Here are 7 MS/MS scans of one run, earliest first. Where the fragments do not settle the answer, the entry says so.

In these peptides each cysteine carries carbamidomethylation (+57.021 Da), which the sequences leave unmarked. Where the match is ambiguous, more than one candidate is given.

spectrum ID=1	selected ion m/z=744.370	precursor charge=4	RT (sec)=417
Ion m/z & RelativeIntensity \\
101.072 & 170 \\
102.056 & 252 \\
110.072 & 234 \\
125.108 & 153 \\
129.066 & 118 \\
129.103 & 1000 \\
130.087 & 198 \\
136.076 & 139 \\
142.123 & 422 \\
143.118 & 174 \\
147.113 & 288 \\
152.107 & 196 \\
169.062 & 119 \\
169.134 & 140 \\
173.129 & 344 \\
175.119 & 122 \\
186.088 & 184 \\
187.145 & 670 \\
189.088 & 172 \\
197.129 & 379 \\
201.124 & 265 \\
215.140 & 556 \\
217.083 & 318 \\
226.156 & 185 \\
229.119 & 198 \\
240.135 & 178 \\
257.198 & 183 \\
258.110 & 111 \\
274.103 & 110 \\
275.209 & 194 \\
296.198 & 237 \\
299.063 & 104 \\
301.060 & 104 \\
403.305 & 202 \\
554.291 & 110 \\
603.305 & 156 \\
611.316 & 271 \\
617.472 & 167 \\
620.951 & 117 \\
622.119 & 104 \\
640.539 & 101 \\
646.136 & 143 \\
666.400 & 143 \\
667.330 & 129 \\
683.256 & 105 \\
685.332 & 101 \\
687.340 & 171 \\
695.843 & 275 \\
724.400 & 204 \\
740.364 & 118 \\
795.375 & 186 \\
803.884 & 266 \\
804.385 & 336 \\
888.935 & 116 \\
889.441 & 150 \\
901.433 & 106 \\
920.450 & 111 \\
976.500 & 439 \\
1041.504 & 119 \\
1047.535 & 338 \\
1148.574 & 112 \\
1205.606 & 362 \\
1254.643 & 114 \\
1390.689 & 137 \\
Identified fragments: y1 +K (147.113) | y2 +K (275.209) | y3 +K (403.305) | y8 (976.500) | y9 +A (1047.535) | y10 +T (1148.574) | y11 +G (1205.606) | y11++ (603.305) | y12++ +Q (667.330) | y13 +G (1390.689) | y13++ (695.843) | y15++ +SE (803.884) | y17++ +GI (888.935) | y26+++ (920.450) | b2 +LT (215.140) | b12 (1254.643) | y1-H2O (129.103) | y1-NH3 (130.087) | y2-H2O (257.198) | y13-NH3++ (687.340) | y15-NH3++ (795.375) | b2-H2O (197.129) | b3-H2O (296.198) | a2 (187.145) | int(AG) (129.066) | int(TV-CO) (173.129) | int(GQ) (186.088) | int(SE-CO) (189.088) | int(TV) (201.124) | int(SE) (217.083) | int(PK) (226.156) | int(VE) (229.119) | int(QE) (258.110) | int(SEG) (274.103) | int(PKQEA) (554.291) | int(PKQEAG) (611.316) | immonium Q (101.072) | immonium E (102.056) | y15++ M+1 (804.385) | y17++ M+1 (889.441)
Assignment: LTVENSPKQEAGISEGQGTAGEEEEKKK selected as M+1 - favoured; alternatively LTVEN[+0.9840]SPKQEAGISEGQGTAGEEEEKKK - outside chance; alternatively LTVENSPKQ[+0.9840]EAGISEGQGTAGEEEEKKK - outside chance

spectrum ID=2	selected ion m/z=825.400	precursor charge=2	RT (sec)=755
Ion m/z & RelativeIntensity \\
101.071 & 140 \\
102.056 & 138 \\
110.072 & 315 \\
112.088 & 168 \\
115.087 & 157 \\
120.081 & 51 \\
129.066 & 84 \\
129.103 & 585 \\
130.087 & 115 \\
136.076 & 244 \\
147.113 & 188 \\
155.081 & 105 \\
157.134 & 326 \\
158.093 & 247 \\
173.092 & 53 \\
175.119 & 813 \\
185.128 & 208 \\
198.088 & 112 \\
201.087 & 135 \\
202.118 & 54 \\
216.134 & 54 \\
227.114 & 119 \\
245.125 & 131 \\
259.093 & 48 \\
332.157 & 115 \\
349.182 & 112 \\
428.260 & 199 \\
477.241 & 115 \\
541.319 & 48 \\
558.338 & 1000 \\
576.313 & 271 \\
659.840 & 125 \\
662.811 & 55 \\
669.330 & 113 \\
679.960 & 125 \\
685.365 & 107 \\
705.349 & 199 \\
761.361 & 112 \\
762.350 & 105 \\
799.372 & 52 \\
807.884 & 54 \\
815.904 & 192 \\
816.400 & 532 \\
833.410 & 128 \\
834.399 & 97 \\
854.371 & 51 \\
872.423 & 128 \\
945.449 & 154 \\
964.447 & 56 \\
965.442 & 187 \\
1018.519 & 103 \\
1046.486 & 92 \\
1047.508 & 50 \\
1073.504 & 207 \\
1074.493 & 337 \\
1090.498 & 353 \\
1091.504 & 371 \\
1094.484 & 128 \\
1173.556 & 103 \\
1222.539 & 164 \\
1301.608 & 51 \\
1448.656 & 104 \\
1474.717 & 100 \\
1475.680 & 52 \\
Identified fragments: y1 +R (175.119) | y3 +SS (349.182) | y4 +Q (477.241) | y5 +V (576.313) | y6 +E (705.349) | y7 +Q[+0.9840] (834.399) | y8 +M (965.442) | y9 +E (1094.484) | y10 +Q (1222.539) | b2 +AL (185.128) | b4 +SR (428.260) | b6 +QE (685.365) | b7 +M (816.400) | b8 +Q[+0.9840] (945.449) | b9 +E (1074.493) | b10 +V (1173.556) | b11 +Q (1301.608) | b13 +SS (1475.680) | y1-NH3 (158.093) | y2-NH3 (245.125) | y3-NH3 (332.157) | y12-NH3 (1448.656) | b7-NH3 (799.372) | a2 (157.134) | int(Q[+0.9840]E) (259.093) | immonium Q (101.071) | immonium E (102.056) | immonium R-NH3 (112.088)
Assignment: ALSRQEMQ[+0.9840]EVQSSR - secure
PTMs: deamidation on Q8
Explained intensity: 47%
Order taken from the database: A1-L2, S3-R4

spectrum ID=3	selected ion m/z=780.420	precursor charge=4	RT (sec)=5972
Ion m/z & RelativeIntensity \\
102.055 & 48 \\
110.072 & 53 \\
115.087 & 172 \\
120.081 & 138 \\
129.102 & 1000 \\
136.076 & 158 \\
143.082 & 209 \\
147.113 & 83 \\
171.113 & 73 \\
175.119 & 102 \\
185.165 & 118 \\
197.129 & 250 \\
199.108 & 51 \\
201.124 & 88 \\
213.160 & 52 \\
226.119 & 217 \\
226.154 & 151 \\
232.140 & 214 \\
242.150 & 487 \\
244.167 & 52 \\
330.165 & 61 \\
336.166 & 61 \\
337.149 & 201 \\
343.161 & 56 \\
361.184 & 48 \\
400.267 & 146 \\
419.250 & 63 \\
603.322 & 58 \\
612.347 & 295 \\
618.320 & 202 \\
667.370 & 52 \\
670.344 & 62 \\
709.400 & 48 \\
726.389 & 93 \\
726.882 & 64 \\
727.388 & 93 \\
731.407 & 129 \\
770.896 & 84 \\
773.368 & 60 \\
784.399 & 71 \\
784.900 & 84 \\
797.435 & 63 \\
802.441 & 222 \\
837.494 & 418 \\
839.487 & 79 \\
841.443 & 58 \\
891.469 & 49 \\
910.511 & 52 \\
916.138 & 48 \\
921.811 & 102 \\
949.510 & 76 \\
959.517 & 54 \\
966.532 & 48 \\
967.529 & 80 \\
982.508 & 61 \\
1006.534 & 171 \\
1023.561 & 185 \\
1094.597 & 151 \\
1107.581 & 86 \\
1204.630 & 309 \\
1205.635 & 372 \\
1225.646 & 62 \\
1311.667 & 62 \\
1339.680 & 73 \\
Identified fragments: y1 +K (147.113) | y2 +P (244.167) | y3 +R (400.267) | y5 +PD (612.347) | y7 +PK (837.494) | y7++ (419.250) | y8 +E (966.532) | y9 +G (1023.561) | y10 +A (1094.597) | y11 +M (1225.646) | y12 +N (1339.680) | y12++ (670.344) | y13++ +I (726.882) | y14++ +D (784.399) | y16++ +TL (891.469) | y26+++ (921.811) | b2 +AA (143.082) | b3 +V (242.150) | b10 (967.529) | y1-H2O (129.102) | y2-H2O (226.154) | y9-NH3 (1006.534) | a2 (115.087) | int(TLD) (330.165) | int(DIN) (343.161) | immonium E (102.055) | y13++ M+1 (727.388) | y14++ M+1 (784.900)
Assignment: AAVLGENGRVLAGQTLDINMAGEPKPDRPK selected as M+1 - probable
PTMs: none
Explained intensity: 53%
Order taken from the database: G5-V10, L11-Q14, T15-L16, P24-K25, P26-D27

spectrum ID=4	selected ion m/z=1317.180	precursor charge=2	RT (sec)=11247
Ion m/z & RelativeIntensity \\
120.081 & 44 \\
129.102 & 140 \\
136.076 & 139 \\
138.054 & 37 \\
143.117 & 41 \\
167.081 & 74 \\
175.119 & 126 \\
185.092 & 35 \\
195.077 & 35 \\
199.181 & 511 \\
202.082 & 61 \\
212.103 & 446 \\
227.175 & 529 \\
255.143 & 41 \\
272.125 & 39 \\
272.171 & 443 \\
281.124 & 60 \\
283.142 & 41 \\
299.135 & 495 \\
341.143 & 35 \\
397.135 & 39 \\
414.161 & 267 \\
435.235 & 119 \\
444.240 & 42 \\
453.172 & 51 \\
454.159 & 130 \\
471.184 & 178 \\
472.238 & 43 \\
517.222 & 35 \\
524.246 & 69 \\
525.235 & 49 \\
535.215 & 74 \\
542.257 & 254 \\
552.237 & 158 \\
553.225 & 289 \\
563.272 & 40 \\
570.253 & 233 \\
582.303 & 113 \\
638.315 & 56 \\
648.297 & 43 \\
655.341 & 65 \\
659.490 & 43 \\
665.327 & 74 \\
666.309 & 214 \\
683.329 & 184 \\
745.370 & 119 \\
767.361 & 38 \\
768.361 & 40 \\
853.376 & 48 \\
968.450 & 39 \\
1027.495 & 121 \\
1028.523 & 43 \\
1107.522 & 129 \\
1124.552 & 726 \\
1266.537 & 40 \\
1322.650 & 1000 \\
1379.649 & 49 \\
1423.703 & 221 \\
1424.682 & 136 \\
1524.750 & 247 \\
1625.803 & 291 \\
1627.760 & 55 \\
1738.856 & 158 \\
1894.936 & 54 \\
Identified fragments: y1 +R (175.119) | y2 +P (272.171) | y3 +Y (435.235) | y4 +F (582.303) | y5 +Y (745.370) | y8 +PGQ (1027.495) | y9 +P (1124.552) | y11 +PT (1322.650) | y12 +T (1423.703) | y13 +T (1524.750) | y14 +T (1625.803) | b2 +LI (227.175) | y2-NH3 (255.143) | y9-NH3 (1107.522) | a2 (199.181) | int(NS) (202.082) | int(PN) (212.103) | int(N[+0.9840]GV) (272.125) | int(PNS-H2O) (281.124) | int(PGQ) (283.142) | int(PNS) (299.135) | int(PNSN[+0.9840]) (414.161) | int(PNSN[+0.9840]G) (471.184) | int(PNSN[+0.9840]GV) (570.253) | immonium F (120.081) | immonium Y (136.076)
Assignment: LIVPNSN[+0.9840]GVITTTPTPPGQYFYPR - probable; alternatively LIVPN[+0.9840]SNGVITTTPTPPGQYFYPR - outside chance
PTMs: deamidation on N7
Explained intensity: 69%
Order taken from the database: V3-I10, P14-T15, P17-Q19

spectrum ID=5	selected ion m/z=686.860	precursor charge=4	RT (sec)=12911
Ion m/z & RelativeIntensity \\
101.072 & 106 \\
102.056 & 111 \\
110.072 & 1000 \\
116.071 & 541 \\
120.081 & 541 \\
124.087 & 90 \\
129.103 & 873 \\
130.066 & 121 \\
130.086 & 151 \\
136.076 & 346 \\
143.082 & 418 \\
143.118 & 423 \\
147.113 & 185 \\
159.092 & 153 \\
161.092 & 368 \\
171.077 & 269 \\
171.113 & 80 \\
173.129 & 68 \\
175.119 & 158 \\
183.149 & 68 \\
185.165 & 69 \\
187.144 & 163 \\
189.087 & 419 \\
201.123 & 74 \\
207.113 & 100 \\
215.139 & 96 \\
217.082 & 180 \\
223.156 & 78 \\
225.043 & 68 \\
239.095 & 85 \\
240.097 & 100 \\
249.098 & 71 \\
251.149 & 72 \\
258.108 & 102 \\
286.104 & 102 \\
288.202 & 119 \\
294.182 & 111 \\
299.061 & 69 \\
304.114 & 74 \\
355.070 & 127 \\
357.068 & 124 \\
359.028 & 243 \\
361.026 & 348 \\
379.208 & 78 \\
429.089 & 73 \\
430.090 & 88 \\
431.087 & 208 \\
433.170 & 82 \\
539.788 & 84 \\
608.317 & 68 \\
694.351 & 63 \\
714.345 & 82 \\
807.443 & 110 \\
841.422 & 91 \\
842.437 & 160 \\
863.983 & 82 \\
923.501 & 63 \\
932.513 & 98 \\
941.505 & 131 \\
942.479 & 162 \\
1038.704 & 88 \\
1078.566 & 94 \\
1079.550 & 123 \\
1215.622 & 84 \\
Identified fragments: y1 +K (147.113) | y2 +F (294.182) | y5 +EQY (714.345) | y6 +K (842.437) | y7 +V (941.505) | y8 +H (1078.566) | y8++ (539.788) | y9 +H (1215.622) | y9++ (608.317) | y13++ (807.443) | y14++ +I (863.983) | y15++ +H (932.513) | b2 +ST (189.087) | y1-H2O (129.103) | y1-NH3 (130.086) | y7-H2O (923.501) | b2-H2O (171.077) | b3-H2O (258.108) | a2 (161.092) | int(SL-CO) (173.129) | int(SL) (201.123) | int(SE) (217.082) | int(HI-CO) (223.156) | int(HI) (251.149) | int(SES-H2O) (286.104) | int(SES) (304.114) | int(IQH) (379.208) | immonium Q (101.072) | immonium E (102.056) | immonium H (110.072) | immonium F (120.081) | immonium Y (136.076)
Assignment: STSESFIQHIVSLVHHVKEQYFK selected as M+1 - probable
PTMs: none
Explained intensity: 57%
Order taken from the database: S1-T2, S3-Q8, V11-V14, E19-Y21

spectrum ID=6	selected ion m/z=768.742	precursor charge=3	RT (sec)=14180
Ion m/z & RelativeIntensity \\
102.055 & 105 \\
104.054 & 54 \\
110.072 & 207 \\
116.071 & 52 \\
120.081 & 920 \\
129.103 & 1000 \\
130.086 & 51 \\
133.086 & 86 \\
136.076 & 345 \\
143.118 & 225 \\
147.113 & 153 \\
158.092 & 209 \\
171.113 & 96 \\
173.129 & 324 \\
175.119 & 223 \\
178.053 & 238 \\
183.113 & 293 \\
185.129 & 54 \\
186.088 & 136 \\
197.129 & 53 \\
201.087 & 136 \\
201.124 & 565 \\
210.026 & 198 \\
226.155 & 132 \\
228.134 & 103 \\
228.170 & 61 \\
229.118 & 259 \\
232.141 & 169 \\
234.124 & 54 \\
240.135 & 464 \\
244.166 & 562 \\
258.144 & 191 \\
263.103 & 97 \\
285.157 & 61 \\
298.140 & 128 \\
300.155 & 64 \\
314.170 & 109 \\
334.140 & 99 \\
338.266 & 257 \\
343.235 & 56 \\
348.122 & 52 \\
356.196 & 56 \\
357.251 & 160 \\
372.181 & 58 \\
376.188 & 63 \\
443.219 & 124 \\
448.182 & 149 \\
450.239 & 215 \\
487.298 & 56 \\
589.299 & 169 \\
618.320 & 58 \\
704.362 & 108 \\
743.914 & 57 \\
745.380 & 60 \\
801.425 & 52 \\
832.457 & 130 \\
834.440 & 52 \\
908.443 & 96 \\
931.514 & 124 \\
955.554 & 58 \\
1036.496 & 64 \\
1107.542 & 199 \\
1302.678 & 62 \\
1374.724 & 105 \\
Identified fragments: y1 +K (147.113) | y2 +P (244.166) | y3 +L (357.251) | y6 +TMD (704.362) | y7 +K (832.457) | y8 +V (931.514) | y11 +EEL (1302.678) | y13++ +IA (743.914) | y14++ +D (801.425) | b2 +LS (201.124) | b3 +G (258.144) | y1-H2O (129.103) | y1-NH3 (130.086) | y2-H2O (226.155) | b2-H2O (183.113) | b3-H2O (240.135) | a2 (173.129) | int(GLN) (285.157) | int(DIA) (300.155) | int(IAE) (314.170) | int(AFD) (334.140) | int(TMD) (348.122) | int(FDI) (376.188) | int(NAFD) (448.182) | immonium E (102.055) | immonium M (104.054) | immonium F (120.081)
Assignment: LSGLNAFDIAEELVKTMDLPK - secure
PTMs: none
Explained intensity: 56%
Order taken from the database: L1-S2, L4-F7, I9-A10, E11-L13, T16-D18

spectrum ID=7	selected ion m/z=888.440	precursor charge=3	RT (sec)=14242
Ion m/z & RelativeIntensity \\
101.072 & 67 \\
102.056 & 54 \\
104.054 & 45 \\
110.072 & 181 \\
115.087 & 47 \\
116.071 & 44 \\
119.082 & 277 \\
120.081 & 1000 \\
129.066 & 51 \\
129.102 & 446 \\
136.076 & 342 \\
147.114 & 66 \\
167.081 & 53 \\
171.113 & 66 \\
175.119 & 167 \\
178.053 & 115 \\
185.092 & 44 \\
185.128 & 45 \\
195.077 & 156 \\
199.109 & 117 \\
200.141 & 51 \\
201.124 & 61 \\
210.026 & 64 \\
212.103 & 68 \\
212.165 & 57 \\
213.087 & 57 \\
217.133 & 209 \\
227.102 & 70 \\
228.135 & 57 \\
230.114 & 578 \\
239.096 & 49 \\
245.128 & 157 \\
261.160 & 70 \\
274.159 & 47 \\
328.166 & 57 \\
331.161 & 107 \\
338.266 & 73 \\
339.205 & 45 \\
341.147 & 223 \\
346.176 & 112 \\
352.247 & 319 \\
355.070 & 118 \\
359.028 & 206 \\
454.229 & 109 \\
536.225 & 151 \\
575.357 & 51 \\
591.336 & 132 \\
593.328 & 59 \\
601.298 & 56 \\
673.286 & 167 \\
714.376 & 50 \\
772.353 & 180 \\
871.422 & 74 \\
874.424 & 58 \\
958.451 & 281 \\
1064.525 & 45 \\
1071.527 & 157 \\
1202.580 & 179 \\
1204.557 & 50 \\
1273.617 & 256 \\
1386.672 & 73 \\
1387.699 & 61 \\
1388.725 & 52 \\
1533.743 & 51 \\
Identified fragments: y1 +R (175.119) | y4 +CNS (536.225) | y5 +H (673.286) | y6 +V (772.353) | y7 +V (871.422) | y8 +S (958.451) | y9 +L (1071.527) | y10 +M (1202.580) | y11 +A (1273.617) | b2 +TQ (230.114) | b3 +T (331.161) | y2-NH3 (245.128) | b2-H2O (212.103) | b2-NH3 (213.087) | int(TP-CO) (171.113) | int(LA) (185.128) | int(TP) (199.109) | int(NL-CO) (200.141) | int(LS) (201.124) | int(PE) (227.102) | int(NL) (228.135) | int(LF) (261.160) | int(TPF-H2O) (328.166) | int(PEN) (341.147) | int(TPF) (346.176) | int(PENL) (454.229) | int(PENLF) (601.298) | immonium Q (101.072) | immonium E (102.056) | immonium M (104.054) | immonium H (110.072) | immonium F (120.081)
Assignment: TQTPFTPENLFLAMLSVVHCNSR selected as M+1 - uncertain; alternatively TQTPFTPEN[+0.9840]LFLAMLSVVHCNSR - uncertain

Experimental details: The sample comes from Homo sapiens. The proteins underwent trypsin digestion. MS/MS fragmentation: HCD.